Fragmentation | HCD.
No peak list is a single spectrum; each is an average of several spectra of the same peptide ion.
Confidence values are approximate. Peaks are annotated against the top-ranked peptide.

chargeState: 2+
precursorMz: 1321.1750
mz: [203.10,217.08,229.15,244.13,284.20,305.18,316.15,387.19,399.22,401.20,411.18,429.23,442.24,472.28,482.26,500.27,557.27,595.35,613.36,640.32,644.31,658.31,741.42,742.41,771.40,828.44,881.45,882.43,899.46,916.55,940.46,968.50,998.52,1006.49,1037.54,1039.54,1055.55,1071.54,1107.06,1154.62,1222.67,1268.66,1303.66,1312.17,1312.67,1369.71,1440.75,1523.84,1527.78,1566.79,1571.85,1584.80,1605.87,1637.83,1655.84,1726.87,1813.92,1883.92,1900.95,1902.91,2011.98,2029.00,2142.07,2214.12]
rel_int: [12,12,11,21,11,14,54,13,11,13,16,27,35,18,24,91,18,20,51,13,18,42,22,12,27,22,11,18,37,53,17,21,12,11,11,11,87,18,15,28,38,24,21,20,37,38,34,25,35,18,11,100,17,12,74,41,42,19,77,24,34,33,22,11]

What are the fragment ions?
m/z 1584.80: y16
m/z 500.27: b5
m/z 1055.55: y10
m/z 1900.95: y20
m/z 1655.84: y17
m/z 316.15: b3
m/z 613.36: b6
m/z 658.31: y6
m/z 1813.92: y19
m/z 1726.87: y18
m/z 1369.71: y13
m/z 1312.67: p-NH3++
m/z 899.46: y8
m/z 1527.78: y15
m/z 442.24: y4
m/z 2011.98: y21-NH3
m/z 1440.75: y14
m/z 2029.00: y21
m/z 1154.62: y11
m/z 429.23: b4
m/z 771.40: y7
m/z 482.26: b5-H2O
m/z 1268.66: y12
m/z 2142.07: y22
m/z 828.44: b8
m/z 741.42: b7
m/z 968.50: b10-H2O
m/z 595.35: b6-H2O
m/z 1312.17: p-H2O++
m/z 1883.92: y20-NH3
m/z 557.27: y5
m/z 1566.79: y16-H2O
m/z 1071.54: y22++
m/z 882.43: y8-NH3
m/z 472.28: a5
m/z 1107.06: y23++
m/z 305.18: y3
m/z 742.41: b7 M+1
m/z 1637.83: y17-H2O
m/z 217.08: b2
m/z 998.52: y9
m/z 1037.54: y10-H2O
m/z 1039.54: b11-H2O
m/z 399.22: internal DVLA
m/z 284.20: internal VLA
m/z 881.45: y8-H2O
m/z 1006.49: y21-NH3++

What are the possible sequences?
TDVLALQSSAAGSATNVGVQITDHTGK
Match confidence: 0.99

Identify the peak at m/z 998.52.
That's y9 at m/z 998.52, in other words the last 9 residues (VQITDHTGK), charge 1+.

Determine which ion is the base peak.
m/z 1584.80: y16, the last 16 residues (GSATNVGVQITDHTGK), charge 1+.

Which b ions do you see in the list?
b2, b3, b4, b5, b6, b7 and b8.

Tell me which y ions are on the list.
y3, y4, y5, y6, y7, y8, y9, y10, y11, y12, y13, y14, y15, y16, y17, y18, y19, y20, y21, y22 and y23.